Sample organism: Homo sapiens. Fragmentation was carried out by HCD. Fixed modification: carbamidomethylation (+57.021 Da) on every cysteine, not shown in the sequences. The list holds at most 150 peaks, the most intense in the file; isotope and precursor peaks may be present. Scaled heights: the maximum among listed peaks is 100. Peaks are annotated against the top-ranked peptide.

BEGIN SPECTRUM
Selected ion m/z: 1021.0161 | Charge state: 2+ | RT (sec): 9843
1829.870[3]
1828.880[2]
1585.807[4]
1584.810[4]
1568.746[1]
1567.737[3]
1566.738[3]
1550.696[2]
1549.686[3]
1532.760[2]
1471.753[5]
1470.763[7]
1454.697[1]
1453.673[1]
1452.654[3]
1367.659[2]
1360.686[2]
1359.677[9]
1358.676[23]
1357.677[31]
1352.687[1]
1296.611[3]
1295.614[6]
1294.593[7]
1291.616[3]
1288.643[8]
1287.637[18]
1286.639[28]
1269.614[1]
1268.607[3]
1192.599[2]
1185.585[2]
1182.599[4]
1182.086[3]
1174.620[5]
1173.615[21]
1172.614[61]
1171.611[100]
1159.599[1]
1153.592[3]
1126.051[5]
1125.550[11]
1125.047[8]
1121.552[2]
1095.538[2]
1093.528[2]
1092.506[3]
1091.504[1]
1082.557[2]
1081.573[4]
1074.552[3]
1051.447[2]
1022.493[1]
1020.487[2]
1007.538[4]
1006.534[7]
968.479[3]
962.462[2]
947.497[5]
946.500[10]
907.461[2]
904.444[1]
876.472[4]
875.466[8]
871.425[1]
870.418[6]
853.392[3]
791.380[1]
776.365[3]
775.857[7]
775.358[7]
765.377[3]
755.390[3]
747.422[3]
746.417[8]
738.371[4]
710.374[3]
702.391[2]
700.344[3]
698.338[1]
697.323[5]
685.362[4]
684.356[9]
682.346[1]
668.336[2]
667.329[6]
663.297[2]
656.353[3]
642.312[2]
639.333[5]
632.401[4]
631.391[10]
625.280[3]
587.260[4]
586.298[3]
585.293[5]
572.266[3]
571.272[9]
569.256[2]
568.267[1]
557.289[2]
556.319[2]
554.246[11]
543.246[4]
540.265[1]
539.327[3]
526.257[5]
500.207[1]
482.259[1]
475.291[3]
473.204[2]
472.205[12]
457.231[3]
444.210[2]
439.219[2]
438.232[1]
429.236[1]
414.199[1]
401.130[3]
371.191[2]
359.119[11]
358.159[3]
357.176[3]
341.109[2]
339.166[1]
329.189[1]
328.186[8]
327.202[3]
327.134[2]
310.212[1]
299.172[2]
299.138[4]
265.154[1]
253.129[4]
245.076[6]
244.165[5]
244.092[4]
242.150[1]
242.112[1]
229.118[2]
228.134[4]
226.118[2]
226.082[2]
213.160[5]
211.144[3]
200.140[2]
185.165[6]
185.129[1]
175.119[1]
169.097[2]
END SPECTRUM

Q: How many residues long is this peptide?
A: Length: 18 residues.

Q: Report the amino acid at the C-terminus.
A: Phenylalanine, written F.

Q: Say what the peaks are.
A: 1171.611 y10, 1172.614 y10 M+1, 1357.677 y12, 1286.639 y11, 1358.676 y12 M+1, 1173.615 y10 M+2, 1287.637 y11 M+1, 472.205 int LDEN, 359.119 int DEN, 554.246 b5-NH3, 631.391 y5, 946.500 y8, 571.272 b5, 1359.677 y12 M+2, 684.356 b6, 875.466 y7, 746.417 y6, 1288.643 y11 M+2, 328.186 b3, 1470.763 y13, 775.358 b14-NH3^2+, 775.857 b14-NH3^2+ M+1, 185.165 a2, 870.418 b8, 1295.614 b12, 667.329 b6-NH3, 245.076 int DE, 213.160 b2, 947.497 y8 M+1, 1174.620 y10 M+3, 697.323 int PQAEDR, 1584.810 y14, 1585.807 y14 M+1, 244.092 int EN, 738.371 b7-NH3, 876.472 y7 M+1, 685.362 b6 M+1, 228.134 int NL, 1829.870 y16 M+1, 1296.611 b12 M+1, 357.176 int ENL, 747.422 y6 M+1, 358.159 int LDE, 457.231 b4, 211.144 int PL, 776.365 b14-NH3^2+ M+2, 853.392 b8-NH3, 1567.737 b14 M+1, 1074.552 y9, 1566.738 b14, 755.390 b7, 475.291 y4, 1153.592 y10-H2O, 962.462 y17-H2O^2+, 439.219 b4-H2O, 473.204 int LDEN M+1, 226.118 int PQ, 341.109 int DEN-H2O, 226.082 int EN-H2O, 229.118 int LD, 299.172 int NLA, 1360.686 y12 M+3, 1828.880 y16, 1095.538 b10, 200.140 int NL-CO, 668.336 b6-NH3 M+1, 265.154 y2, 329.189 b3 M+1, 339.166 int ENL-H2O, 871.425 b8 M+1, 310.212 int PLV, 414.199 int NLAD, 185.129 int LA, 1568.746 b14 M+2, 429.236 a4

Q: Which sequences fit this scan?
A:
1) VLDENLADPQAEDRPLVF: 99%

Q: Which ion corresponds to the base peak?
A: The ion y10 accounts for m/z 1171.611: the last 10 residues (PQAEDRPLVF), charge 1+.

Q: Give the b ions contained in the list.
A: b2, b3, b4, b5, b6, b7, b8, b10, b12 and b14.

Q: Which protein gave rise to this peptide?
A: Protein PML (PML, P29590), residues 595 to 612.

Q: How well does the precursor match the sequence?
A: The theoretical m/z is 1021.0155, which gives an error of +0.6 ppm.